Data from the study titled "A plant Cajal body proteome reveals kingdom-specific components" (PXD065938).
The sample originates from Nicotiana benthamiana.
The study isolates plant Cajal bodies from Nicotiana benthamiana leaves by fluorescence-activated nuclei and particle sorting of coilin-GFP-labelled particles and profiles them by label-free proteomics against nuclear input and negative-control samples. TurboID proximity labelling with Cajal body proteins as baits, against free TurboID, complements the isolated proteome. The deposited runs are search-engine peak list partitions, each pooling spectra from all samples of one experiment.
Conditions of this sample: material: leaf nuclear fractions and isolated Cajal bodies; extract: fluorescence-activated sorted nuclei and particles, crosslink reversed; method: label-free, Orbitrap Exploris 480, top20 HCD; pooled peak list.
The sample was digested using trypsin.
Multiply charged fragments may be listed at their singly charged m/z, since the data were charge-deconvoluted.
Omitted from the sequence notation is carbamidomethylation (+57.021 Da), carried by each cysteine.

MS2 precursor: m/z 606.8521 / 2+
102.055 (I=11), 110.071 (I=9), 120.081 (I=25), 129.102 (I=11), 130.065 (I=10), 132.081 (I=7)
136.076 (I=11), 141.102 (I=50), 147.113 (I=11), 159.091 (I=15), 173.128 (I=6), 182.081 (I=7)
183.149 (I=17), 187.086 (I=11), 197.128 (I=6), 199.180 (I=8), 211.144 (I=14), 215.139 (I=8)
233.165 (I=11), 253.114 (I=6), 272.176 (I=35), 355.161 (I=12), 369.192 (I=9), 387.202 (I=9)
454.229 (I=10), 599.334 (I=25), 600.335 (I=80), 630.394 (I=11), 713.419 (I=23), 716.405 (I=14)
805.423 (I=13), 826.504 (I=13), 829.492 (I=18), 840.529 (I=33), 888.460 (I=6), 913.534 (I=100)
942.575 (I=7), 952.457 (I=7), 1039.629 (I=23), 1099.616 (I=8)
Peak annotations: 147.113 = y1 +K, 600.335 = y5, 713.419 = y6 +L, 826.504 = y7 +L, 913.534 = y8 +S, 1099.616 = y9 +W, 387.202 = b3 +LWS, 129.102 = y1-H2O, 369.192 = b3-H2O, 272.176 = a2, 183.149 = int(LP-CO), 211.144 = int(LP), 355.161 = int(PQE), 454.229 = int(PQEV), 102.055 = Imm-E, 159.091 = Imm-W
Candidate sequences:
1. LWSLLPQEVK (prob. 99%)
Molecular formula: C58H93N13O15
Theoretical neutral mass: 1211.6914 Da
Precursor mass error: -1.5 ppm
Matched intensity: 53%
Backbone bonds with an ion: 6 of 9
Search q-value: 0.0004